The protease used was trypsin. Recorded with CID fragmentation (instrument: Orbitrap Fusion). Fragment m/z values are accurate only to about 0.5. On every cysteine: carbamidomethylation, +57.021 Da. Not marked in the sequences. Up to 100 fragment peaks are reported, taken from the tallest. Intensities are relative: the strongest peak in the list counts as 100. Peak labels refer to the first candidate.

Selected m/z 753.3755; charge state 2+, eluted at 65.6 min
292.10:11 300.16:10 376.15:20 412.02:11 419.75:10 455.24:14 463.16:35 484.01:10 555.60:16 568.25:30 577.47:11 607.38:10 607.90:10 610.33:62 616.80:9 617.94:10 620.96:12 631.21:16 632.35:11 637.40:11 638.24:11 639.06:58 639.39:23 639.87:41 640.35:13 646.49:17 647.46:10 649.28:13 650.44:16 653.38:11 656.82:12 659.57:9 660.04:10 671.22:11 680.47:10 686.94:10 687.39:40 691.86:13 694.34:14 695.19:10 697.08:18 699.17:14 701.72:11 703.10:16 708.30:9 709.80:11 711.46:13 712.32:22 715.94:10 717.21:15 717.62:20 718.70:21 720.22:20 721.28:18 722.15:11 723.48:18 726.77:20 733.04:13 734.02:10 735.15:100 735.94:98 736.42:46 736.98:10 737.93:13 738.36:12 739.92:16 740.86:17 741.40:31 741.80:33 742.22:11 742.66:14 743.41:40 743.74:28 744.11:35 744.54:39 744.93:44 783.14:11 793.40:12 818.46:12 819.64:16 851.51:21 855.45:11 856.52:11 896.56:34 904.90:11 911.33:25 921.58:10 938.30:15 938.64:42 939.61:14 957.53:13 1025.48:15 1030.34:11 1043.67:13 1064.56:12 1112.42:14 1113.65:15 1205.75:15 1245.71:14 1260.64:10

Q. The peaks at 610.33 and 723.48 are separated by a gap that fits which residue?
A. Here the gap is 113.15, a match for leucine or isoleucine (L/I) with its residue mass of 113.08.

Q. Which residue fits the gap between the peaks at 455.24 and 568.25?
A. The spacing comes out at 113.01. That corresponds to leucine or isoleucine (L/I), residue mass 113.08.

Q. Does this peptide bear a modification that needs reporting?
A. None to report.

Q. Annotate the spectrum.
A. 292.10 (b3) | 376.15 (y3) | 455.24 (b4) | 463.16 (y4) | 568.25 (b5) | 610.33 (y5) | 637.40 (b6-H2O) | 723.48 (y6) | 744.11 (prec-H2O^2) | 851.51 (y7) | 896.56 (b8) | 938.64 (y8) | 939.61 (y8 M+1) | 1025.48 (b9-H2O) | 1043.67 (b9) | 1113.65 (b10-NH3)

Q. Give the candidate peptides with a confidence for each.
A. SGFYLSQLFSSNR (confidence 99%)

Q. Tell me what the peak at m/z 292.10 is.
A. m/z 292.10, ion b3, the first 3 residues (SGF), charge 1+.

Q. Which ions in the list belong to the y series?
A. y3, y4, y5, y6, y7 and y8.

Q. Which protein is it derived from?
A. Transcription factor MYC/MYB N-terminal domain-containing protein (At5g53900, A0A5S9YG37), residues 201 to 213 (other genes whose proteins hold it: 7).

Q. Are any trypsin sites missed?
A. No site was missed.